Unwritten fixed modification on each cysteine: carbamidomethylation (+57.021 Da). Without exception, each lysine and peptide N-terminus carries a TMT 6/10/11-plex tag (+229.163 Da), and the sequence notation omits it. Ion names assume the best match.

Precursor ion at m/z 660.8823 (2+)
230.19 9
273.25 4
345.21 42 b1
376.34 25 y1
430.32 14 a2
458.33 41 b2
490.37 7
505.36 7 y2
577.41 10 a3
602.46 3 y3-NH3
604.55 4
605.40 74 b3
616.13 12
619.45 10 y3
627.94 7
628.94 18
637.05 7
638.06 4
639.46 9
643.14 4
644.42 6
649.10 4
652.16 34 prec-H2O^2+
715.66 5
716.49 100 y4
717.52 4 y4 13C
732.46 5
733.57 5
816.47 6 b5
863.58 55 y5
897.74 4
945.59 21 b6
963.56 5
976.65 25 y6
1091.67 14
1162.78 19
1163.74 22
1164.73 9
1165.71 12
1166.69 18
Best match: DIFPNEK, probability 99%
Modifications: only the fixed ones; Formula: C55[13C]8H99N11[15N]2O17; Calculated mass: 1319.7491 Da; Cleavages seen: 6 of 6; Observed mass: 1319.750 Da

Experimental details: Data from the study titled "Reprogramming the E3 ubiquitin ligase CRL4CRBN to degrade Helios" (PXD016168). organism=Homo sapiens. The sample: run type: fraction series; strain: Jurkat; material: cells; health: T-cell acute lymphoblastic leukemia cell line; time: 4 hours; tmt channels: vehicle (DMSO) x3, ALV1 1 µM, ALV2 1 µM; fraction: 16. The protease here was trypsin. Instrument: Orbitrap Fusion Lumos; fragmentation: CID. Low-resolution MS/MS; allow 0.5 m/z on fragment masses.